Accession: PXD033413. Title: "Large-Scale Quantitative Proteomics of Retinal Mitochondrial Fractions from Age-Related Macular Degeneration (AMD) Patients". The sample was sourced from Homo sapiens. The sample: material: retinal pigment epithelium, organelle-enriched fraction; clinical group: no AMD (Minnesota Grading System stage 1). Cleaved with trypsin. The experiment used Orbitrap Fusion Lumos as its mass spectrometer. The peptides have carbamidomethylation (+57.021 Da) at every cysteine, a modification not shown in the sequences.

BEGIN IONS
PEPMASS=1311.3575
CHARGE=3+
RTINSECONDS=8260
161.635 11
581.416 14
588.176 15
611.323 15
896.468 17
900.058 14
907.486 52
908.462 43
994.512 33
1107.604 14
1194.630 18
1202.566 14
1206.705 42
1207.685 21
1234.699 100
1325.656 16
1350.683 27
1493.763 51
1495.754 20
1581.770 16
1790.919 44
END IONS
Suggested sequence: APPLTRPMSLAVPGLTGGAGPAEPLSPAMSISPQATYLSK - 60%
Annotation:
y8: 907.486
y9 +S: 994.512
y10 +I: 1107.604
y11 +S: 1194.630
y12 +M: 1325.656
y14 +PA: 1493.763
y17 +PLS: 1790.919
b12: 1234.699
a12: 1206.705